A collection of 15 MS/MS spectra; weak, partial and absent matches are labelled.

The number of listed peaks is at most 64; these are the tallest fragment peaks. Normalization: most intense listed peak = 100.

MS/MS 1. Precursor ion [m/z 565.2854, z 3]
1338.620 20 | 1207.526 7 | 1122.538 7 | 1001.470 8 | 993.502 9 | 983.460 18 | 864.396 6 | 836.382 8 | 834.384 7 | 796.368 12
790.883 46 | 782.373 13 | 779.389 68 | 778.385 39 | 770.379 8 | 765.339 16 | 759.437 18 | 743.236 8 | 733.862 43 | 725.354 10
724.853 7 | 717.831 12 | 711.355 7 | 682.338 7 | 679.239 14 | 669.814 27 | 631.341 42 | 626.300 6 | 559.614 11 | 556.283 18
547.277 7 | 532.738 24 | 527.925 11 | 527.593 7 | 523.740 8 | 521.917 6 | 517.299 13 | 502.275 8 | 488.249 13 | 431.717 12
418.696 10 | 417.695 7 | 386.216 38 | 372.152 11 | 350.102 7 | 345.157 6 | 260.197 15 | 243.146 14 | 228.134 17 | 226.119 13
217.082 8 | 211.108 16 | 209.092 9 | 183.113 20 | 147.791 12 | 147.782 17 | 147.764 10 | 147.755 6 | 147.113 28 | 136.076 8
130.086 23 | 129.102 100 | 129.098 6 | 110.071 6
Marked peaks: no assignments
Leading candidate: none found

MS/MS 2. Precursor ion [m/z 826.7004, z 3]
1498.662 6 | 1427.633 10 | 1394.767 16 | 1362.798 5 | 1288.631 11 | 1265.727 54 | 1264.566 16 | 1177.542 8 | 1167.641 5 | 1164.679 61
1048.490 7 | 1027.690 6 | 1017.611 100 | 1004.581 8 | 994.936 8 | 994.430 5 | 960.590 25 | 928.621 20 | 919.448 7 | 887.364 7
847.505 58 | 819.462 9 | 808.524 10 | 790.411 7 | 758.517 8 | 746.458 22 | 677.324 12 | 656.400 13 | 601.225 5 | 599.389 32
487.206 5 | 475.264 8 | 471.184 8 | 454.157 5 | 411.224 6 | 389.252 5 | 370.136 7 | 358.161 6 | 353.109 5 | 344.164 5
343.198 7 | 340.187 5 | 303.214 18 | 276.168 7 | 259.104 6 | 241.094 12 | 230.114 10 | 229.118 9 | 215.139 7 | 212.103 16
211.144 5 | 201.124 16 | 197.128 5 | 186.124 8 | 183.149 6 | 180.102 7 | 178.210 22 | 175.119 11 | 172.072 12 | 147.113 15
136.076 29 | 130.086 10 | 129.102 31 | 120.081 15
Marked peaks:
- 136.076: imm(Y)
- 175.119: y1
- 201.124: a2
- 229.118: b2
- 303.214: y2
- 475.264: y4
- 677.324: y6
- 790.411: y7
- 887.364: y15^2
- 919.448: y8
- 994.430: y17^2
- 994.936: y17^2 M+1
- 1048.490: y9
- 1177.542: y10
- 1264.566: y11
- 1427.633: y12
- 1498.662: y13
Leading candidate: (+42.01)-SVLM(+15.99)TLC(+57.02)DAYSEEELSDGDKR selected as M+2
Confidence: firm, 99%
Matched intensity: 20%
Bonds covered: 14 of 20

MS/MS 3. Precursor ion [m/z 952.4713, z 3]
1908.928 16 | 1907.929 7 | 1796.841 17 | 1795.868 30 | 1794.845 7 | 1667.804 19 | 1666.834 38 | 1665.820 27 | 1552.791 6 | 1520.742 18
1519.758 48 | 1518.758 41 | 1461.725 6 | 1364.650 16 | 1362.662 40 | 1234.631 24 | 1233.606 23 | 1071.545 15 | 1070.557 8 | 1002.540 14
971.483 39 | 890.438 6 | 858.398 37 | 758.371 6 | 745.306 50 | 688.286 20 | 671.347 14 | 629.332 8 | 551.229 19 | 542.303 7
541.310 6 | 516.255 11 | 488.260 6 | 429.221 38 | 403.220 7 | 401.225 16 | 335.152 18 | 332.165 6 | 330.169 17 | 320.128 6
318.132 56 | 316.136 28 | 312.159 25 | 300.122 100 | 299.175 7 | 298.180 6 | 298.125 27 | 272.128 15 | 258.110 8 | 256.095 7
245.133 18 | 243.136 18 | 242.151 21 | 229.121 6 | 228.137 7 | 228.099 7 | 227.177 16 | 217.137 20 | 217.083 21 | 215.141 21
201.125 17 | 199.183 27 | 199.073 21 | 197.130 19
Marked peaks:
- 272.128: int. SPS
- 298.125: int. PSM-18
- 298.180: int. ISP
- 300.122: b3-18
- 312.159: int. SEI-18
- 316.136: int. PSM
- 318.132: b3
- 330.169: int. SEI
- 332.165: int. SML
- 335.152: y2
- 429.221: int. PSML
- 542.303: int. PSMLL
- 551.229: y4
- 671.347: int. PSMLLE
- 688.286: y5
- 745.306: y6
- 858.398: y7
- 971.483: y8
- 1070.557: y9
- 1071.545: y9 M+1
- 1233.606: y10
- 1362.662: y11
- 1461.725: y12
- 1518.758: y13
- 1519.758: y13 M+1
- 1520.742: y13 M+2
- 1665.820: y14
- 1666.834: y14 M+1
- 1794.845: y15
- 1795.868: y15 M+1
- 1907.929: y16
- 1908.928: y16 M+1
Leading candidate: TSEISPSMLLEFGVEYVILGHSEC(+57.02)R selected as M+2
Confidence: firm, 99%
Matched intensity: 66%
Bonds covered: 15 of 24

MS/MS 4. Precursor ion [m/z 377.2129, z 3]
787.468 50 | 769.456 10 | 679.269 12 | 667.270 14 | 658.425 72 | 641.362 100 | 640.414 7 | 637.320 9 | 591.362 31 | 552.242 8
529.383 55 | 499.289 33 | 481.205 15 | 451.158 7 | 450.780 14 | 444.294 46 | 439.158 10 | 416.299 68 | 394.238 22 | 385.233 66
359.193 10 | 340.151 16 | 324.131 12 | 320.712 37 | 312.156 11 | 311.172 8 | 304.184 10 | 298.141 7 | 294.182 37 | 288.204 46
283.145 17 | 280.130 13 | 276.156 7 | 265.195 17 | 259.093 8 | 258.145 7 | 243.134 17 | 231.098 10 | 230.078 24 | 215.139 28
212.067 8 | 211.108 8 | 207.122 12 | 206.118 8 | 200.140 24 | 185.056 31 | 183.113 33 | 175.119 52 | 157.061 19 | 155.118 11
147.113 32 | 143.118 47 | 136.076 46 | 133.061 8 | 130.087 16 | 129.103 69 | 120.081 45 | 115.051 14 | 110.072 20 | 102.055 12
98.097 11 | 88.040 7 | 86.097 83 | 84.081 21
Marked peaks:
- 84.081: imm(K-17)
- 86.097: imm(L/I)
- 102.055: imm(E)
- 175.119: y1
- 200.140: y3-17^2
- 212.067: b2-18
- 215.139: int. LE-28
- 230.078: b2
- 231.098: int. EE-28
- 243.134: int. LE
- 259.093: int. EE
- 265.195: y4^2
- 288.204: y2
- 320.712: y5-18^2
- 385.233: y6-18^2
- 394.238: y6^2
- 416.299: y3
- 450.780: y7^2
- 499.289: y8-18^2
- 529.383: y4
- 640.414: y5-18
- 658.425: y5
- 769.456: y6-18
- 787.468: y6
Leading candidate: NN(+0.98)LEEIKIR
Confidence: fair, 75%
Competing matches: N(+0.98)NLEEIKIR [speculative, 25%]
These differ only in where the modification sits.

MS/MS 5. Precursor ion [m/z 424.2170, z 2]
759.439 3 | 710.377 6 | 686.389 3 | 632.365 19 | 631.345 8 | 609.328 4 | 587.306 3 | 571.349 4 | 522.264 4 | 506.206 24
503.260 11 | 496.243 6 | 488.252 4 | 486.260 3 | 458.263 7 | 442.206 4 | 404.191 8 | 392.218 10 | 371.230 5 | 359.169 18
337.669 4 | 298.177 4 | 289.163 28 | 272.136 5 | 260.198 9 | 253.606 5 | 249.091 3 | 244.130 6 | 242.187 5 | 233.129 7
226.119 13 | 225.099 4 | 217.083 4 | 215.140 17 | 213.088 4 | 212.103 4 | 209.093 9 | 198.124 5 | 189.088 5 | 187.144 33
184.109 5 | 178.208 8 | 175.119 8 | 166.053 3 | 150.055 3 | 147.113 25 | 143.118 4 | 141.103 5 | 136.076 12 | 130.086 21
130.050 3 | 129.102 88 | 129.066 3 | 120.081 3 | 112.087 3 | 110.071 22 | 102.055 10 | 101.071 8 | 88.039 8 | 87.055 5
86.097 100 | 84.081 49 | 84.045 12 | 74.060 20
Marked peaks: no assignments
Leading candidate: no reliable match

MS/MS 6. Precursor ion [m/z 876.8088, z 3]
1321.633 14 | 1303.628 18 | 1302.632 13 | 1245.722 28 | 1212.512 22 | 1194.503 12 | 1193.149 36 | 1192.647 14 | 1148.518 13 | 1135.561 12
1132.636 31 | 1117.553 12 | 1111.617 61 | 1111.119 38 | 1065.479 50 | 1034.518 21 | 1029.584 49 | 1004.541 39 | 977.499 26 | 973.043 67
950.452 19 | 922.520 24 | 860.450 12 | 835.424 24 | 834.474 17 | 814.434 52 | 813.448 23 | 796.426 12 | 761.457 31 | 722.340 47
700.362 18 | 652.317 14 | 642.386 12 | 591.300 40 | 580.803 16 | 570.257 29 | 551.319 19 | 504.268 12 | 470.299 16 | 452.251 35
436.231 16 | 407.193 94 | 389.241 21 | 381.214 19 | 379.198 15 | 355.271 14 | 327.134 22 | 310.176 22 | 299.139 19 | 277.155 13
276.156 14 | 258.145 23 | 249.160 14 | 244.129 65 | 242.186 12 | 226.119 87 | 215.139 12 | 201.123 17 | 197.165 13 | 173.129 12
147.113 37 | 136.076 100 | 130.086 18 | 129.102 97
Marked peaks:
- 129.102: y1-18
- 130.086: y1-17
- 136.076: imm(Y)
- 147.113: y1
- 215.139: a2
- 310.176: y2
- 355.271: int. ILK
- 381.214: y3
- 452.251: y4
- 504.268: b9-18^2
- 551.319: y5
- 761.457: y7
- 922.520: y17^2
- 973.043: y18^2
- 1004.541: y9
- 1029.584: y19^2
- 1111.119: y20^2
- 1111.617: y20^2 M+1
- 1132.636: y10
- 1192.647: y21^2
- 1193.149: y21^2 M+1
- 1245.722: y11
Leading candidate: (+42.01)-SIYYITGGKENILKENPIVAAYK selected as M+2
Confidence: firm, 99%
Matched intensity: 44%
Bonds covered: 14 of 22

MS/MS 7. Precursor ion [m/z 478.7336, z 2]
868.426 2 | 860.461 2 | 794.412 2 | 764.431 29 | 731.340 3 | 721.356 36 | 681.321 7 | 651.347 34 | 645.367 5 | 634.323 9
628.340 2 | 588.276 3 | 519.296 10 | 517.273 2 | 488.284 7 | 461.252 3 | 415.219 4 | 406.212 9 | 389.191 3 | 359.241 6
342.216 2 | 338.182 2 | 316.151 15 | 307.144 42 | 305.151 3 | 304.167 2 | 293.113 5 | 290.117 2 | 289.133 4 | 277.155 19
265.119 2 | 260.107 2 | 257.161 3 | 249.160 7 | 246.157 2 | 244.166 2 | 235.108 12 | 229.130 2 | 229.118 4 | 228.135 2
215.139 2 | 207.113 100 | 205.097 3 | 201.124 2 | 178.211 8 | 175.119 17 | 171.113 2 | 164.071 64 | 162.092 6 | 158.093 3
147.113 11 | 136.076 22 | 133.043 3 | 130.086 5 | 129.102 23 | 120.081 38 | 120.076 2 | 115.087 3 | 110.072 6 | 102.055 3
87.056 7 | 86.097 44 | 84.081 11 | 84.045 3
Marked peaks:
- 84.081: imm(K-17)
- 86.097: imm(L/I)
- 120.081: imm(F)
- 129.102: y1-18
- 130.086: y1-17
- 133.043: imm(C(cam))
- 147.113: y1
- 201.124: int. DL-28
- 207.113: a2
- 229.118: int. DL
- 235.108: b2
- 260.107: int. VC(+57.02)
- 289.133: y2-18
- 290.117: y2-17
- 307.144: y2
- 316.151: int. SDL
- 406.212: y3
- 415.219: int. SDLV
- 519.296: y4
- 634.323: y5
- 721.356: y6
- 868.426: y7
Leading candidate: SFSDLVC(+57.02)K selected as M+1
Confidence: firm, 99%
Matched intensity: 56%
Bonds covered: 7 of 7

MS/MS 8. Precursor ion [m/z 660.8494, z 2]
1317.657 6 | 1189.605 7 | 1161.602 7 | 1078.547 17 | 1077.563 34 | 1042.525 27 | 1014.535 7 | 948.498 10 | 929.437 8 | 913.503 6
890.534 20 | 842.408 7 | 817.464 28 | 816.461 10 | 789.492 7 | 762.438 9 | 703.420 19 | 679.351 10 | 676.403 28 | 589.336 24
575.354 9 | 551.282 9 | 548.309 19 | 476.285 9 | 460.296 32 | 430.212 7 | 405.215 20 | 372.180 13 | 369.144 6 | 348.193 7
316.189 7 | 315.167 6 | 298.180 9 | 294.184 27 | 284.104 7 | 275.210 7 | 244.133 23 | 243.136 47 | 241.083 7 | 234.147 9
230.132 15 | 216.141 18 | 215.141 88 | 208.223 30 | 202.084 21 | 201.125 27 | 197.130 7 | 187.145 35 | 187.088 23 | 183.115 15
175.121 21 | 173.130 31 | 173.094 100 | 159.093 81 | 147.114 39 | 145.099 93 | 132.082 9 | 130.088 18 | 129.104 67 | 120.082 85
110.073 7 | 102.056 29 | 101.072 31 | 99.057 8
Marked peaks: no assignments
Leading candidate: unassigned

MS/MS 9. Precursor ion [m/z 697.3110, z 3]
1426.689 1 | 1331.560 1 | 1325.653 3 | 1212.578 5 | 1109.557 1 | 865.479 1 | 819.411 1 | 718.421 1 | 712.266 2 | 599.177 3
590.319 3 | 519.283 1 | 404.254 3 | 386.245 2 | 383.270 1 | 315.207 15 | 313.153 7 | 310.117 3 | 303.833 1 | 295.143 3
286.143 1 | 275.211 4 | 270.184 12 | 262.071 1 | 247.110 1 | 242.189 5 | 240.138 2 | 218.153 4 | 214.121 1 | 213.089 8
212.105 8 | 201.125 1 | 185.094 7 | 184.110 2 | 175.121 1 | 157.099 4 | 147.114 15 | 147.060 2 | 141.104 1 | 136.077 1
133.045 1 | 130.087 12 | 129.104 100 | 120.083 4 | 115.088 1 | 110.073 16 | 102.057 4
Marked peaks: no assignments
Leading candidate: no peptide assigned

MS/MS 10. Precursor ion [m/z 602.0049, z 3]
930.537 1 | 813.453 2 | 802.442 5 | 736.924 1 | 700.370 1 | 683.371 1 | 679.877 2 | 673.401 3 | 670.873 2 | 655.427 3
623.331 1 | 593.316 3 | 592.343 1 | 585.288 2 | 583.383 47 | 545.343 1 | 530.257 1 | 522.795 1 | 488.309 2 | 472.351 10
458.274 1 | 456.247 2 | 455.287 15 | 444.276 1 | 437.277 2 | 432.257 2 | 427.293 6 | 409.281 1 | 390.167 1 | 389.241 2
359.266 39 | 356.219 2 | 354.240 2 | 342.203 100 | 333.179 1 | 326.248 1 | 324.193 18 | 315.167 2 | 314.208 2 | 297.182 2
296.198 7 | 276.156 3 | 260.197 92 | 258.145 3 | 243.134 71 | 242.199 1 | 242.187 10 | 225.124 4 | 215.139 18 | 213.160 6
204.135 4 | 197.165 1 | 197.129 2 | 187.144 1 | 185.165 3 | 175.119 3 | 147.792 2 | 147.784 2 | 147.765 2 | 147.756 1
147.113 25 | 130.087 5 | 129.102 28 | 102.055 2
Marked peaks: no assignments
Leading candidate: unknown

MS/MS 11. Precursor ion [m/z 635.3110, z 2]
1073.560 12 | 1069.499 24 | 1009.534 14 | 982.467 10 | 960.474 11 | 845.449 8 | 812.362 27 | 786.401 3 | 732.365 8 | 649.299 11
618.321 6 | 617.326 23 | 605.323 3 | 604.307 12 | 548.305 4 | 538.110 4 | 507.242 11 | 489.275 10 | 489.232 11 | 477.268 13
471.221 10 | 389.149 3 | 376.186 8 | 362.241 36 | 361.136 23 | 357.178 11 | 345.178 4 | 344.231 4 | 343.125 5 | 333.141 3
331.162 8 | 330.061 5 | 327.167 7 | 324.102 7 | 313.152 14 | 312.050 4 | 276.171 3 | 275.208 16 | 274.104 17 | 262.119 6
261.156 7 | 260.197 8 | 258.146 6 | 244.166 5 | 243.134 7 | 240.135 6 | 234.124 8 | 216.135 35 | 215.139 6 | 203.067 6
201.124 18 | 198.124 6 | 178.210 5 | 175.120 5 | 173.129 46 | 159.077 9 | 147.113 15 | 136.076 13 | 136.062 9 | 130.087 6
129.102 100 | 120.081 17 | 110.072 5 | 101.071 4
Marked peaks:
- 129.102: y1-18
- 130.087: y1-17
- 136.076: imm(Y)
- 147.113: y1
- 173.129: a2
- 201.124: b2
- 240.135: int. LSG-18
- 258.146: int. LSG
- 261.156: y2
- 327.167: b4-18
- 345.178: b4
- 376.186: y3
- 389.149: int. C(+57.02)ID
- 649.299: y5
- 812.362: y6
- 982.467: y8
- 1069.499: y9
Leading candidate: SLSGIYC(+57.02)IDNK
Confidence: firm, 99%
Matched intensity: 40%
Bonds covered: 8 of 10

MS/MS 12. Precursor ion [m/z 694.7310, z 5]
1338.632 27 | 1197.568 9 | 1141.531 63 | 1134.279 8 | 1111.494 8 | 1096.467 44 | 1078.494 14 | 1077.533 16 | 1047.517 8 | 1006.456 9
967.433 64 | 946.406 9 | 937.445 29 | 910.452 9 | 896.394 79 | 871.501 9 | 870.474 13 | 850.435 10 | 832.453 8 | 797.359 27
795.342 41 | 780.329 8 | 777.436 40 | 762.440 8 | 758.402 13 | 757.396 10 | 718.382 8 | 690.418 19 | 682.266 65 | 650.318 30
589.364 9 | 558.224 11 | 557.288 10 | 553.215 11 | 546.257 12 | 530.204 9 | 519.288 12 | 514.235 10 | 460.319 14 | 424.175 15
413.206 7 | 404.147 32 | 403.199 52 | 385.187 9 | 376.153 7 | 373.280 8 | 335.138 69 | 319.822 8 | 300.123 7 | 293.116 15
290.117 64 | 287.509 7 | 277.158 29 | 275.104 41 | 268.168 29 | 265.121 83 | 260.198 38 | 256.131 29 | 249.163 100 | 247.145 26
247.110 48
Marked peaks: no assignments
Leading candidate: none found

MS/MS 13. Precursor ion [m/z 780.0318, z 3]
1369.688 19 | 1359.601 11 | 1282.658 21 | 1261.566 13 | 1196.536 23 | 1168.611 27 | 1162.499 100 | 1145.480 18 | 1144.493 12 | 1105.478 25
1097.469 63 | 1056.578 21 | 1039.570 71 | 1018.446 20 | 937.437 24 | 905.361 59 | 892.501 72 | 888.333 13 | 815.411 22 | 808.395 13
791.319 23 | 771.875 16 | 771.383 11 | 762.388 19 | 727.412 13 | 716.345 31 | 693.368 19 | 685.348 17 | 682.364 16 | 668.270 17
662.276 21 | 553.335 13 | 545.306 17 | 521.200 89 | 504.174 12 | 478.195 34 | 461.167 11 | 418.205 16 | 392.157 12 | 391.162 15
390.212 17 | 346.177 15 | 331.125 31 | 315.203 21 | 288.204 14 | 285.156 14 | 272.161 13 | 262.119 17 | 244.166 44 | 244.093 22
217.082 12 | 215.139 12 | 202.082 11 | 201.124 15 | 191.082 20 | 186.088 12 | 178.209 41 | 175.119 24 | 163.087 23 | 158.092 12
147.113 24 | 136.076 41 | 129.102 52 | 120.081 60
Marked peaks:
- 120.081: imm(F)
- 158.092: a2
- 175.119: y1
- 186.088: b2
- 285.156: b3
- 418.205: y3
- 662.276: y5
- 716.345: b7
- 791.319: y6
- 815.411: b8
- 888.333: y7-17
- 905.361: y7
- 1018.446: y8
- 1105.478: y9
- 1144.493: y10-18
- 1145.480: y10-17
- 1162.499: y10
- 1168.611: b12-64
- 1261.566: y11
Leading candidate: NAVNM(+15.99)GIVFNVGSLNEEDNER selected as M+1
Confidence: good, 90%
Matched intensity: 32%
Bonds covered: 13 of 20

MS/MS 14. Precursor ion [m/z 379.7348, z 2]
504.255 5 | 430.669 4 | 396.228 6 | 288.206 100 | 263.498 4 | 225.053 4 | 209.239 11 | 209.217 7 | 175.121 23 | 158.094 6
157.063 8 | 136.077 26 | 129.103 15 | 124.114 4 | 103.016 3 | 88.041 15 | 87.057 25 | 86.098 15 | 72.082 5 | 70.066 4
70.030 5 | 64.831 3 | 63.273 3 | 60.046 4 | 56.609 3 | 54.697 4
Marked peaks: no assignments
Leading candidate: unknown

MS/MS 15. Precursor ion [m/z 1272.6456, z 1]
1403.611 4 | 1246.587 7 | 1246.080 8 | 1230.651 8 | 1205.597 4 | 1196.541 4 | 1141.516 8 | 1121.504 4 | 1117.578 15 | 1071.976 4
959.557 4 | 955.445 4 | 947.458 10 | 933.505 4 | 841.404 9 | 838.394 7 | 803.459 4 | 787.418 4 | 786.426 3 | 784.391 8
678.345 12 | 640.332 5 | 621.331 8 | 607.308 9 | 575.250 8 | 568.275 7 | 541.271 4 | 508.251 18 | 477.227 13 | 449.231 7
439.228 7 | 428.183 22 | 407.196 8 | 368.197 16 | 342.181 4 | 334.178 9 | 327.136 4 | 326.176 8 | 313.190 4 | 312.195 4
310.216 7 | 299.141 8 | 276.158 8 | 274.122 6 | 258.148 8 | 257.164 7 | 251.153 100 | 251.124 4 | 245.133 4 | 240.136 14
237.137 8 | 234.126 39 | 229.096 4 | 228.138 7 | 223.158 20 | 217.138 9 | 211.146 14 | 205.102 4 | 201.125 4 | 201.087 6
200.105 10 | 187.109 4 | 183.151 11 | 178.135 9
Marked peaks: no assignments
Leading candidate: not identified

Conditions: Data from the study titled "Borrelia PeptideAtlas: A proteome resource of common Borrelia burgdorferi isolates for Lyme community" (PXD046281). The sample was taken from Borreliella burgdorferi.